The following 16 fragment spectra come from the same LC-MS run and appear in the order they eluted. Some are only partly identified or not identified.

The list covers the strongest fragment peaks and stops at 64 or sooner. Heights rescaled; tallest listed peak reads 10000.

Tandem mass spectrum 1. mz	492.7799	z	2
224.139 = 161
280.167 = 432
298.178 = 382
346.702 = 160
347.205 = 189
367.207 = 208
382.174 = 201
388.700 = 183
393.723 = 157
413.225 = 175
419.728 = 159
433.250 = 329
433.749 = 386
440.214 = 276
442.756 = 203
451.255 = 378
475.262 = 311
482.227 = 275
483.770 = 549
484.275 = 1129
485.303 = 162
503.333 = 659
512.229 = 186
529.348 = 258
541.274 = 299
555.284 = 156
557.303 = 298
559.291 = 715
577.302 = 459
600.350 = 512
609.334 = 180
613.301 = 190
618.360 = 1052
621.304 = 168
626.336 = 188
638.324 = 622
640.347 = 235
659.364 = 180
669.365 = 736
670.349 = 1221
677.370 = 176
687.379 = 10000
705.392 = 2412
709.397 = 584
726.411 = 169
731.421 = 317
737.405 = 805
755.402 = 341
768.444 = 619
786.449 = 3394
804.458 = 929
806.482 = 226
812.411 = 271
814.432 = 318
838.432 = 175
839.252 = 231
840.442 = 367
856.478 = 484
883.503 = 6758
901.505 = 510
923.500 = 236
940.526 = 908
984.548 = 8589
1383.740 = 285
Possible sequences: none found

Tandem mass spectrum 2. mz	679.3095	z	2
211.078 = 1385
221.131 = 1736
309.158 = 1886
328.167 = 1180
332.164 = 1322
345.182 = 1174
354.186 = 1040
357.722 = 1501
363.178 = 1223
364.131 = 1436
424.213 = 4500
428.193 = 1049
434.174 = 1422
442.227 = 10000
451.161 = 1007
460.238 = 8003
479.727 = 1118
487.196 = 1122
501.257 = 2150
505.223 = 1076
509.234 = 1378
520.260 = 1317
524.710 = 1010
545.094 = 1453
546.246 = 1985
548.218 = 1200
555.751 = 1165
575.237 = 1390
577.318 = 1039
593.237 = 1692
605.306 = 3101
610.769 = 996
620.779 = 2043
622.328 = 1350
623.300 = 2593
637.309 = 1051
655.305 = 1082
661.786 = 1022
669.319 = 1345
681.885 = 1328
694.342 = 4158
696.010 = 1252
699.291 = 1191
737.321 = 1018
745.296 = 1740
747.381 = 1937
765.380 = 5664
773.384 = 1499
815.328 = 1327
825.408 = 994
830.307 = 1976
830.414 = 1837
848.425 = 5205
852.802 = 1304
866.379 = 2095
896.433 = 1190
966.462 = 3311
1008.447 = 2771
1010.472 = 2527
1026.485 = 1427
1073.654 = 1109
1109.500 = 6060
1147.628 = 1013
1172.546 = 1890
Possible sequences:
  TFTC[+57.0215]T[-18.0106]AAYPESK - strong
Fragment matches:
m/z 221.131: a2
m/z 332.164: b3-H2O
m/z 345.182: y3-H2O
m/z 442.227: y4-H2O
m/z 460.238: y4
m/z 546.246: y10-H2O++
m/z 575.237: b5-H2O
m/z 593.237: b5
m/z 623.300: y5
m/z 694.342: y6
m/z 747.381: y7-H2O
m/z 765.380: y7
m/z 830.414: y8-H2O
m/z 848.425: y8
m/z 1008.447: y9
m/z 1109.500: y10

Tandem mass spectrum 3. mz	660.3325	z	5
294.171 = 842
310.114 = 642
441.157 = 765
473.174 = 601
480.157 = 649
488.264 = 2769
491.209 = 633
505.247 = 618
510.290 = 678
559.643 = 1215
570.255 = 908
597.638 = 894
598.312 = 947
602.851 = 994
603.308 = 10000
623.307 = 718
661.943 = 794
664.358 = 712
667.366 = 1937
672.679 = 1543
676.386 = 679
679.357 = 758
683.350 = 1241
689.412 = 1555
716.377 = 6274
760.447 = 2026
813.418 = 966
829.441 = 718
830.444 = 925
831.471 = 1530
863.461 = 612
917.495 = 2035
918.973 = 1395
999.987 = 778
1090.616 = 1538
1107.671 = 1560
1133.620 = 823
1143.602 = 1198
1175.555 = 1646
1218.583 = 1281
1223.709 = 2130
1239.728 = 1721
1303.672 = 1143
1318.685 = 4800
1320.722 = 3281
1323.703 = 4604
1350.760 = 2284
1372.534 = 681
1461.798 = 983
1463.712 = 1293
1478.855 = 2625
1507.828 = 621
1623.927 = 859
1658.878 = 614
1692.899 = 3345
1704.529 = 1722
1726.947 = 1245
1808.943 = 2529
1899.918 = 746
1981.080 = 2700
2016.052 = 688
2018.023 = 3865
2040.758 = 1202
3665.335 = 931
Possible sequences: no reliable match

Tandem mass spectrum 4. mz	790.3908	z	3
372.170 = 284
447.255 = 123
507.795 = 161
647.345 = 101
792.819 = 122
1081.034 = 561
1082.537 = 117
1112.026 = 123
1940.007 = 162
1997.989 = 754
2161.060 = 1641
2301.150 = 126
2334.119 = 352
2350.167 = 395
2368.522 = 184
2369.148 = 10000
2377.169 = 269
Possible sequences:
  AHYGGFTVQN[+0.9840]EANKYQISVNK - moderate
  AHYGGFTVQ[+0.9840]NEANKYQISVNK - very weak
The fragments leave the site open.
Fragment matches (best match):
m/z 372.170: b3
m/z 447.255: y4
m/z 647.345: y11++
m/z 1081.034: y19++
m/z 1112.026: b20++
m/z 1997.989: y18
m/z 2161.060: y19
m/z 2369.148: precursor

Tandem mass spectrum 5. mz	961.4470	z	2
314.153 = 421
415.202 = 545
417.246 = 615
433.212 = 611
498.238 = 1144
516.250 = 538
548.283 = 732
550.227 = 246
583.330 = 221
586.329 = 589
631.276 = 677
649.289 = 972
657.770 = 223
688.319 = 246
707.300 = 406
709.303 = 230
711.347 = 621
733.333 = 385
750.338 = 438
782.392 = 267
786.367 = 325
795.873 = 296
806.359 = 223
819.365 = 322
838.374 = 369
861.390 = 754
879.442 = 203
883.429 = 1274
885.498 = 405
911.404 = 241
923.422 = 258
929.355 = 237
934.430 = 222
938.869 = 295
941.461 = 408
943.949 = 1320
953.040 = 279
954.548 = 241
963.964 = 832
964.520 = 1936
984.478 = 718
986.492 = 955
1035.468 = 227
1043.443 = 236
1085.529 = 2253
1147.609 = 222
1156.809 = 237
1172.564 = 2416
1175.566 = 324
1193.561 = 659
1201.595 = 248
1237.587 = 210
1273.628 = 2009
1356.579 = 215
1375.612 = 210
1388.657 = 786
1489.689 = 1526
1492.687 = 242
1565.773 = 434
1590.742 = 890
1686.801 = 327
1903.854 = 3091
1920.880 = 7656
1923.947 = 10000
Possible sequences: unidentified

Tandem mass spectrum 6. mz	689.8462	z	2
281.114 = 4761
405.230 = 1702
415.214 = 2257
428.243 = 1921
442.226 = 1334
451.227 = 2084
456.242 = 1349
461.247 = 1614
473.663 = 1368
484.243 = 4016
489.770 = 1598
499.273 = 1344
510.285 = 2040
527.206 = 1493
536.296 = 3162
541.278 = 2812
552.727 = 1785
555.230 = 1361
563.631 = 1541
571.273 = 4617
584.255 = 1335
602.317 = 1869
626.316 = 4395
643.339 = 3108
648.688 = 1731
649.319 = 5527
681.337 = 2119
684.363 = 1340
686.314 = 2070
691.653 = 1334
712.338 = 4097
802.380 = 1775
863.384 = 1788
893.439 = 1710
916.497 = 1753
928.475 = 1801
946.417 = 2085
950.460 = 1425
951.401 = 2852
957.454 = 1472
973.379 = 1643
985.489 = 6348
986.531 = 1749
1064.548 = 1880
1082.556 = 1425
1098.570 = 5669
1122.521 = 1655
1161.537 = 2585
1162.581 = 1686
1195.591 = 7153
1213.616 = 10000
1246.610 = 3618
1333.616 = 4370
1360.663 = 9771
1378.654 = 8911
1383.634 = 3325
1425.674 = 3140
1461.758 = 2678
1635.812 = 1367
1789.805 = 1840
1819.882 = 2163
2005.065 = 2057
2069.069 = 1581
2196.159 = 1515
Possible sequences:
  QKTGLDSPTGIDF - very strong
Fragment matches:
m/z 281.114: y2
m/z 451.227: y4
m/z 484.243: b10-H2O++
m/z 541.278: b11-NH3++
m/z 626.316: b6-NH3
m/z 643.339: b6
m/z 649.319: y6
m/z 681.337: precursor-NH3++
m/z 928.475: b9
m/z 985.489: b10
m/z 1098.570: b11
m/z 1122.521: y11
m/z 1195.591: b12-H2O
m/z 1213.616: b12

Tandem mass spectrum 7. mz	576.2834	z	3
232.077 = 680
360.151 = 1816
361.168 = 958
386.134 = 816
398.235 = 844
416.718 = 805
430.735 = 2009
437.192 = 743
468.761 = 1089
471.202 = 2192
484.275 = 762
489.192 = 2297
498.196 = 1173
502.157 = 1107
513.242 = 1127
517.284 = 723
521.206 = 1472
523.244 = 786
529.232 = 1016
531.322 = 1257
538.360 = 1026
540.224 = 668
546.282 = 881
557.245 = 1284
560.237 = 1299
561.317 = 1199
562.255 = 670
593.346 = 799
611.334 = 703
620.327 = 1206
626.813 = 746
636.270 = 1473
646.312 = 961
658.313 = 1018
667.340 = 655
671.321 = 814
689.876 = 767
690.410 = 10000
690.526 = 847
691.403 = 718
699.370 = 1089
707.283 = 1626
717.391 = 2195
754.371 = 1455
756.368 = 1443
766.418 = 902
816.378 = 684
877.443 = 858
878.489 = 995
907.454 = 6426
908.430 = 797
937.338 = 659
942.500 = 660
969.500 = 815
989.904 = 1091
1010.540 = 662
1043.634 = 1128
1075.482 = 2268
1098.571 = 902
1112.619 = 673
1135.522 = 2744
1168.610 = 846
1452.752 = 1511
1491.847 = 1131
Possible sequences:
  [-18.0106]-EFTEAFLGC[+57.0215]PAIHPR - very weak
Fragment matches:
m/z 360.151: b3
m/z 489.192: b4
m/z 560.237: b5
m/z 593.346: y5
m/z 690.410: y6
m/z 907.454: y8

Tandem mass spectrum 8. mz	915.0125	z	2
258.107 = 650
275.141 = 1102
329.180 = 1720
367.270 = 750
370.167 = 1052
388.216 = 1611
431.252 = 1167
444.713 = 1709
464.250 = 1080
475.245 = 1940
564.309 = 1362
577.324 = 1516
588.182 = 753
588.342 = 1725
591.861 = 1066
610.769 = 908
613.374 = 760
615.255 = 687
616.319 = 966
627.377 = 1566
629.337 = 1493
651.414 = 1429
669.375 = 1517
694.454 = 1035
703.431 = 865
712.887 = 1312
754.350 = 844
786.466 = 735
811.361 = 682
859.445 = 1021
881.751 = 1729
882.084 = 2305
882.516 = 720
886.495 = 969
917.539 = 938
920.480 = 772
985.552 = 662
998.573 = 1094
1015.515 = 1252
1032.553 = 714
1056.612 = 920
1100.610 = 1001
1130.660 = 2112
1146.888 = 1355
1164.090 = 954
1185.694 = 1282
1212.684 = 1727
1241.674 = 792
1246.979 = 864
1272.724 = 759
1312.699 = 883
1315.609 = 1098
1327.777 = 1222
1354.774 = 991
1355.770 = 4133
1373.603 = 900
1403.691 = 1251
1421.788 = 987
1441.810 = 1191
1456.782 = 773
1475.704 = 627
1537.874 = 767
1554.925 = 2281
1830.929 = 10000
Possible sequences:
  GLKPGVVYEGQLISIQQ - moderate
Fragment matches:
m/z 258.107: y2-NH3
m/z 388.216: y3
m/z 475.245: y4
m/z 588.342: y5
m/z 651.414: b7
m/z 669.375: b13-NH3++
m/z 712.887: b14-NH3++
m/z 886.495: y8
m/z 1241.674: b12
m/z 1354.774: b13
m/z 1441.810: b14
m/z 1537.874: b15-NH3

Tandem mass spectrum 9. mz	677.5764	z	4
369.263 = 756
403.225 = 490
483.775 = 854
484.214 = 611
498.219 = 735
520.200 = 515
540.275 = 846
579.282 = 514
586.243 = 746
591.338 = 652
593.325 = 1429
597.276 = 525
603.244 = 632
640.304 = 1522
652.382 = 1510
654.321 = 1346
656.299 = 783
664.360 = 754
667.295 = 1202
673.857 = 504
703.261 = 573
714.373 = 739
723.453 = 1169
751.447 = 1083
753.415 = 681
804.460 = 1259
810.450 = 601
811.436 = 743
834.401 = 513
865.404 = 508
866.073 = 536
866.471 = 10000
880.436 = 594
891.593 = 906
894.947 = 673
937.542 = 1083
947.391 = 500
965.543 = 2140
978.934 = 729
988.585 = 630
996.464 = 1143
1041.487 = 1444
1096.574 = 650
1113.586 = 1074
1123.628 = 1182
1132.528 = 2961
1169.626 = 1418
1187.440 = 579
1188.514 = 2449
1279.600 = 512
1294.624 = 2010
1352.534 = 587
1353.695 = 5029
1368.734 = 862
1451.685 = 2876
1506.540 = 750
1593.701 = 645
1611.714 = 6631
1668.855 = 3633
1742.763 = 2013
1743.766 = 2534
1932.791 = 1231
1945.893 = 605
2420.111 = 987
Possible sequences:
  LVRPE[+57.0215]VDVMC[+57.0215]TAFHDNEETFLK - moderate
Fragment matches:
m/z 369.263: b3
m/z 498.219: internal PE[+57.0215]VD
m/z 540.275: b9-NH3++
m/z 640.304: y10++
m/z 652.382: b5
m/z 667.295: y11-NH3++
m/z 723.453: a6
m/z 751.447: b6
m/z 865.404: y21+++
m/z 866.471: b7
m/z 880.436: y7
m/z 937.542: a8
m/z 965.543: b8
m/z 978.934: y16++
m/z 1096.574: b9
m/z 1132.528: y9
m/z 1279.600: y10
m/z 1451.685: y12
m/z 1593.701: y13-H2O
m/z 1611.714: y13
m/z 1742.763: y14
m/z 1743.766: y14 M+1

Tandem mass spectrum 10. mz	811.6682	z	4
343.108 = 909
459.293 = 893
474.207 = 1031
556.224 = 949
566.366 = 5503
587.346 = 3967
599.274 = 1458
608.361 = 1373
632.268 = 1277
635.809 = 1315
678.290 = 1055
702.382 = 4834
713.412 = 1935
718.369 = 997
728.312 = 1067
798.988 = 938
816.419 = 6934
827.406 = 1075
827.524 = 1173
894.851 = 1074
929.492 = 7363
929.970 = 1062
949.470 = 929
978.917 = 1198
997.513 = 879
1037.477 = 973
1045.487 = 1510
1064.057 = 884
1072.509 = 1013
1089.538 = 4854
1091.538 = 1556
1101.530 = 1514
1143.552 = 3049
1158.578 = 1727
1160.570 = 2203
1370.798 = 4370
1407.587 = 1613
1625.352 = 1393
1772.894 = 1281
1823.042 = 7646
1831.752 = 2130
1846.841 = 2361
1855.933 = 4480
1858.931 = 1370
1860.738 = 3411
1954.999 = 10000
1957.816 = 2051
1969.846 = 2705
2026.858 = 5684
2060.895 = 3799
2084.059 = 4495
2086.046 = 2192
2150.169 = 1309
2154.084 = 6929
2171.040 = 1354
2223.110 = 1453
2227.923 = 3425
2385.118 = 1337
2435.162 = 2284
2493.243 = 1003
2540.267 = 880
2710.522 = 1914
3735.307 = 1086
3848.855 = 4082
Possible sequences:
  FYYLIHPTKLTYDEAVQAC[+57.0215]LNDGAQIAK as its M+1 isotope - strong
Fragment matches:
m/z 459.293: y4
m/z 474.207: b3
m/z 587.346: y6
m/z 635.809: y12-H2O++
m/z 702.382: y7
m/z 816.419: y8
m/z 929.492: y9
m/z 1072.509: y10-NH3
m/z 1089.538: y10
m/z 1143.552: y11-NH3
m/z 1160.570: y11
m/z 1855.933: b15
m/z 1954.999: b16
m/z 2154.084: b18

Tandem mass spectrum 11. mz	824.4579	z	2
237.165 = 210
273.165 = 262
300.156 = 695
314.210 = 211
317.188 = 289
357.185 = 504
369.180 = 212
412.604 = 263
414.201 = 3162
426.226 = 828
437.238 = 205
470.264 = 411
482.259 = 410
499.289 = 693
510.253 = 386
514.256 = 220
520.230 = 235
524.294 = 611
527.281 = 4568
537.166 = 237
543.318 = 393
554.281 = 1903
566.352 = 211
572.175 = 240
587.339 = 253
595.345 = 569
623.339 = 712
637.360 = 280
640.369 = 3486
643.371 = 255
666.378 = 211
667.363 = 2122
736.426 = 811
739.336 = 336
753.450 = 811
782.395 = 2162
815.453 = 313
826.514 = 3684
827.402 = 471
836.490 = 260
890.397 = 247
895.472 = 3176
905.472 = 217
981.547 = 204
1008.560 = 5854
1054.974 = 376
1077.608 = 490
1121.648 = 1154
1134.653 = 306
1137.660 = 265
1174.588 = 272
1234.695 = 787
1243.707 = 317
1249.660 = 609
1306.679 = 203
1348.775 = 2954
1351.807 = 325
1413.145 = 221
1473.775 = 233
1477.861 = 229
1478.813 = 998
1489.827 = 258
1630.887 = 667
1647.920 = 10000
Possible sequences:
  [+57.0215]-LENLLLLDLQHNR - very weak
  LE[+57.0215]NLLLLDLQHNR - very weak
The fragments leave the site open.
Fragment matches (best match):
m/z 300.156: b2
m/z 414.201: b3
m/z 426.226: y3
m/z 470.264: internal ENLL
m/z 499.289: a4
m/z 510.253: b4-NH3
m/z 527.281: b4
m/z 554.281: y4
m/z 623.339: b5-NH3
m/z 640.369: b5
m/z 666.378: y11-NH3++
m/z 667.363: y5
m/z 736.426: b6-NH3
m/z 753.450: b6
m/z 782.395: y6
m/z 815.453: precursor-H2O++
m/z 895.472: y7
m/z 981.547: b8
m/z 1008.560: y8
m/z 1077.608: b9-NH3
m/z 1121.648: y9
m/z 1348.775: y11
m/z 1647.920: precursor

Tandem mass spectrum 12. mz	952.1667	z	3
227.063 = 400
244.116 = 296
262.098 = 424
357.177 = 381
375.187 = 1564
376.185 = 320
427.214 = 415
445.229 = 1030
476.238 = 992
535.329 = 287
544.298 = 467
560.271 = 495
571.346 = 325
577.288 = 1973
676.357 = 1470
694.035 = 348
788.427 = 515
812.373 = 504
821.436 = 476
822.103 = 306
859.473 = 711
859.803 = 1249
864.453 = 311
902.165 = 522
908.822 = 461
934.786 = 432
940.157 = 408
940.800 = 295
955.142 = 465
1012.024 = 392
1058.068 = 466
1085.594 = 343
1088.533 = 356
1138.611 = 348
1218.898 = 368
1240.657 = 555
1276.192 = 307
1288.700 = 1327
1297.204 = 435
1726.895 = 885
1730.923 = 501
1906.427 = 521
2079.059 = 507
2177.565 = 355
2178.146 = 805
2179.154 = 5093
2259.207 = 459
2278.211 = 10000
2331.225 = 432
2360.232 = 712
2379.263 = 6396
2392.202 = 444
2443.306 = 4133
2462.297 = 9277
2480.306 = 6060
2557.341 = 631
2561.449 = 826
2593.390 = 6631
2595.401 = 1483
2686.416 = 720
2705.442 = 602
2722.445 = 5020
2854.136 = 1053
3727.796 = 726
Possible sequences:
  YEVSVYALKDTLTSRPAQGVVTTLEN - strong
Fragment matches:
m/z 357.177: y3-H2O
m/z 375.187: y3
m/z 445.229: internal TTLE
m/z 476.238: y4
m/z 560.271: b5-H2O
m/z 577.288: y5
m/z 676.357: y6
m/z 812.373: b7
m/z 1012.024: b18++
m/z 1240.657: b23++
m/z 1288.700: b24-NH3++
m/z 1297.204: b24++
m/z 1726.895: b15
m/z 2179.154: b20
m/z 2259.207: y21-H2O
m/z 2278.211: b21
m/z 2379.263: b22
m/z 2462.297: b23-H2O
m/z 2480.306: b23
m/z 2593.390: b24
m/z 2705.442: b25-NH3
m/z 2722.445: b25

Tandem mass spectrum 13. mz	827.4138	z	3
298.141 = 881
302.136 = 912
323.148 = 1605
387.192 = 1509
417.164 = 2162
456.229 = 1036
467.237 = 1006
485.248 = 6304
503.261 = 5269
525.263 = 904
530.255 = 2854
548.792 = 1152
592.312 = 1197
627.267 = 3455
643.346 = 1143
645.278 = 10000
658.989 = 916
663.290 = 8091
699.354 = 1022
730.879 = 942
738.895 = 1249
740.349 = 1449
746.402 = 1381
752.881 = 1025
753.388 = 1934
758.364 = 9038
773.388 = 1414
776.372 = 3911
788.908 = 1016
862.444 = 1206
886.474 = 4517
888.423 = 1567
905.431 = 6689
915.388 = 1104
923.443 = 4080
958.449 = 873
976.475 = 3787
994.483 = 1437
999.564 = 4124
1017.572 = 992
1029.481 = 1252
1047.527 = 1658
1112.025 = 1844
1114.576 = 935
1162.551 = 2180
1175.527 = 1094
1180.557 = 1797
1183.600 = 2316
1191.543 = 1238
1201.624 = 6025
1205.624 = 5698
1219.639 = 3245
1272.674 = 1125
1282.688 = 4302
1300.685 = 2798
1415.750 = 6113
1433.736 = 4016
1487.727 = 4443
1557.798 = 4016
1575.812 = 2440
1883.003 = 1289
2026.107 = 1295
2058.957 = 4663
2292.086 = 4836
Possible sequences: no confident match

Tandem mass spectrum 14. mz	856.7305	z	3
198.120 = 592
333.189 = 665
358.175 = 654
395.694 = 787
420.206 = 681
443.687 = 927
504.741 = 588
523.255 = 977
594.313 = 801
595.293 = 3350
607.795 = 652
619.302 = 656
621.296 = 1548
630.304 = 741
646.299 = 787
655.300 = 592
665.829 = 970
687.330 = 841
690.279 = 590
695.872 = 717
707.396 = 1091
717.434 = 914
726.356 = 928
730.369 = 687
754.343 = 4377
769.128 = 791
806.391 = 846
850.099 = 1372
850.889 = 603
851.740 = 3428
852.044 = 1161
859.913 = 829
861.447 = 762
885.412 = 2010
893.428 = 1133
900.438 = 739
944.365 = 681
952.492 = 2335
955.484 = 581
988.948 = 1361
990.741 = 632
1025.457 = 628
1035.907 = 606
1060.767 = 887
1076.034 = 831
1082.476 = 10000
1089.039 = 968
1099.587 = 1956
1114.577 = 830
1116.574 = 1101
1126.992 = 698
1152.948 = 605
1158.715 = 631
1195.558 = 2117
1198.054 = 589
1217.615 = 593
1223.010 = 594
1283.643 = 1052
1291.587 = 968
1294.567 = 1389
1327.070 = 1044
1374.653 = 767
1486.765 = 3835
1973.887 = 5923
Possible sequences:
  KFSTMPFLFC[+57.0215]NIN[+0.9840]NVC[+57.0215]NFASR - weak
  KFSTMPFLFC[+57.0215]NINN[+0.9840]VC[+57.0215]NFASR - very weak
The fragments leave the site open.
Fragment matches (best match):
m/z 333.189: y3
m/z 420.206: b7++
m/z 595.293: b5
m/z 621.296: b10-H2O++
m/z 630.304: b10++
m/z 646.299: y11-H2O++
m/z 655.300: y11++
m/z 687.330: b11++
m/z 754.343: y6
m/z 952.492: b8
m/z 1082.476: y9
m/z 1195.558: y10
m/z 1291.587: y11-H2O
m/z 1973.887: y16

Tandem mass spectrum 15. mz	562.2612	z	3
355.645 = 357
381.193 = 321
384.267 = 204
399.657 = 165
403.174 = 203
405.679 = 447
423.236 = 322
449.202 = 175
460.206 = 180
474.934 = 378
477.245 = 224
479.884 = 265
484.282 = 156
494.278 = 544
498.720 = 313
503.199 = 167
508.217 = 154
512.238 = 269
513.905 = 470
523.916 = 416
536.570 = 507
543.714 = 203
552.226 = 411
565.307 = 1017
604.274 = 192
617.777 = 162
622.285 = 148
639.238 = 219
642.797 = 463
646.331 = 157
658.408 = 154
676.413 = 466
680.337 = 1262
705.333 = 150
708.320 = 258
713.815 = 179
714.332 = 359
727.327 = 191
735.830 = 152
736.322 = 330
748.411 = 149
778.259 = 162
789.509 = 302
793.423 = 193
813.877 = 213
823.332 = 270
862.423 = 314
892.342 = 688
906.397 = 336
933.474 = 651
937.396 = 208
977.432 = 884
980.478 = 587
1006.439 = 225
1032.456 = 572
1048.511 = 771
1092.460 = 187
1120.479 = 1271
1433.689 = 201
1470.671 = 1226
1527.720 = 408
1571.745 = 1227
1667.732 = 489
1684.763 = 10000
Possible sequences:
  DVWGIEGPIDAAFTR, carrying a calcium ion in place of two protons (+37.947 Da) at an undetermined site - strong
Fragment matches:
m/z 423.236: y3
m/z 477.245: y4-NH3
m/z 494.278: y4
m/z 523.916: y14+++
m/z 565.307: y5
m/z 642.797: y12++
m/z 680.337: y6
m/z 727.327: y13-NH3++
m/z 735.830: y13++
m/z 793.423: y7
m/z 892.342: b8
m/z 1120.479: b10
m/z 1470.671: y13
m/z 1684.763: precursor

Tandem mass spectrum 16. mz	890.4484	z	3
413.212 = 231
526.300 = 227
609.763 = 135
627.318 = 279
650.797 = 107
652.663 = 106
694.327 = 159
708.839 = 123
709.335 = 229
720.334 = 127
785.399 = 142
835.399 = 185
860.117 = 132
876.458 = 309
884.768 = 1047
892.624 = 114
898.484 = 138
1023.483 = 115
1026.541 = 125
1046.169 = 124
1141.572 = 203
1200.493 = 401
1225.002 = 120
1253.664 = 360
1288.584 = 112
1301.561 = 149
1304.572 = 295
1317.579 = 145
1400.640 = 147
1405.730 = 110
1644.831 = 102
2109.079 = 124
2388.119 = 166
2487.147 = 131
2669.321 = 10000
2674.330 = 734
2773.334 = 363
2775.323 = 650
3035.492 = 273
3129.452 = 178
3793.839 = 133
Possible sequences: no peptide assigned

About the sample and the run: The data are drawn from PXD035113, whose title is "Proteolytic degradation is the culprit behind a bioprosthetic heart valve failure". In terms of species, the sample is from Homo sapiens. Peptides were generated by digestion with trypsin. These spectra were measured on maXis.